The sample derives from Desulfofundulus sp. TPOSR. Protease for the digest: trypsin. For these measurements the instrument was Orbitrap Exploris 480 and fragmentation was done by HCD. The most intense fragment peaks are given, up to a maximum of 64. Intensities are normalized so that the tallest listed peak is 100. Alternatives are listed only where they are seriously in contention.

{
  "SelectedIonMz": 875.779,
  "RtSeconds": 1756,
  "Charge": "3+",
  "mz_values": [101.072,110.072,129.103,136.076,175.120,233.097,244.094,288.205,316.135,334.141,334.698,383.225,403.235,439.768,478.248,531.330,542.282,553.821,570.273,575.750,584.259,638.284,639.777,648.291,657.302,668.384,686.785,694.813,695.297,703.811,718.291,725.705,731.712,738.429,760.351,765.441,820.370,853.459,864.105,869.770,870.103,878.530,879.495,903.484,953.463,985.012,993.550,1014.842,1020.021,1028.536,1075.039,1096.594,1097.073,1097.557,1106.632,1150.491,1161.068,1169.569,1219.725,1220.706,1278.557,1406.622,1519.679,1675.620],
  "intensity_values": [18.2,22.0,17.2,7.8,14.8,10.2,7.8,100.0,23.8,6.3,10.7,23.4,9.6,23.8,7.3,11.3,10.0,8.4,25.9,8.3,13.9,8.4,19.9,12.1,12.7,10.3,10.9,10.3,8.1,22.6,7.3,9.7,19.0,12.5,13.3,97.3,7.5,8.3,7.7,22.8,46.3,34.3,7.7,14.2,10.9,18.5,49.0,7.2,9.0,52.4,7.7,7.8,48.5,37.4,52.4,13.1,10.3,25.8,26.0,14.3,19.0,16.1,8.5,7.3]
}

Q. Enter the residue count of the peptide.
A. 22 residues long.

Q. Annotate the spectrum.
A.
175.120  y1
288.205  y2
403.235  y3
531.330  y4
668.384  y5
334.698  y5^2
765.441  y6
383.225  y6^2
878.530  y7
439.768  y7^2
993.550  y8
1106.632  y9
553.821  y9^2
1219.725  y10
738.429  y12^2
903.484  y15^2
985.012  y16^2
1028.536  y17^2
1097.073  y18^2
233.097  b2
334.141  b3
570.273  b5
657.302  b6
820.370  b7
1150.491  b10
575.750  b10^2
1278.557  b11
639.777  b11^2
1406.622  b12
703.811  b12^2
1519.679  b13
760.351  b13^2
1169.569  b20^2
1020.021  y17-NH3^2
316.135  b3-H2O
694.813  b12-H2O^2
695.297  b12-NH3^2
1161.068  b20-NH3^2
542.282  a5
869.770  parent-H2O^3
870.103  parent-NH3^3
244.094  internal-DQ
101.072  imm. Q
110.072  imm. H
136.076  imm. Y

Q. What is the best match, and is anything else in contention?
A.
1. MTTVHSYTNDQQILDLPHKDLR: near certain